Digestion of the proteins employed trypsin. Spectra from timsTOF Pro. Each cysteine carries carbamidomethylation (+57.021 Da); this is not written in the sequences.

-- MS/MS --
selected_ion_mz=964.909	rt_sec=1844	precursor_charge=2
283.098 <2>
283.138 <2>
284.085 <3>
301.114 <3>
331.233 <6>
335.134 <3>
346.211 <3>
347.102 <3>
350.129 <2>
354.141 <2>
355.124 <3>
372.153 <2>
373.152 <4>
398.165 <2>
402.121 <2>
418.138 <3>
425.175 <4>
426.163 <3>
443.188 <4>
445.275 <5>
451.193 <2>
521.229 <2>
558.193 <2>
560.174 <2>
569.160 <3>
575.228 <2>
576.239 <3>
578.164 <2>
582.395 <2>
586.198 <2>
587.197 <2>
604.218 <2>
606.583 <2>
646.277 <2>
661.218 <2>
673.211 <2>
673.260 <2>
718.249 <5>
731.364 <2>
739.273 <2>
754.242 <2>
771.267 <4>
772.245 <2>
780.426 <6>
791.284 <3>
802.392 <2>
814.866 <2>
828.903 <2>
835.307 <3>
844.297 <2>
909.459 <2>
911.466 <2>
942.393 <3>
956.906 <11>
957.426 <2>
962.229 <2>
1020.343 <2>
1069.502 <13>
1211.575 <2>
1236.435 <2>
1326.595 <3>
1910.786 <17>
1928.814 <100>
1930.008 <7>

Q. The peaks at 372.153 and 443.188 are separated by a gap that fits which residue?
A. Peak-to-peak difference 71.035; matches alanine (A), residue mass 71.037.

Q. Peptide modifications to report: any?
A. No modification to report.

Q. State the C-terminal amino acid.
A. Lysine [K].

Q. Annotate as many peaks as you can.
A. y3 +ALK (331.233), y4 +N (445.275), y7 +TAY (780.426), y8 +E (909.459), y9 +C (1069.502), y11 +AA (1211.575), y12 +D (1326.595), y15^2+ +AAC (814.866), b3 +QGD (301.114), b4 +A (372.153), b5 +A (443.188), b7 +CD (718.249), b10 +AAC (1020.343), b3-H2O (283.098), b3-NH3 (284.085), b4-H2O (354.141), b4-NH3 (355.124), b5-H2O (425.175), b5-NH3 (426.163), b6-NH3 (586.198), b8-H2O (771.267), b8-NH3 (772.245), parent (1928.814), int ACD (347.102), int DAAC (418.138)

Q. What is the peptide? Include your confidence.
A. QGDAACDAACETAYNALK [99%]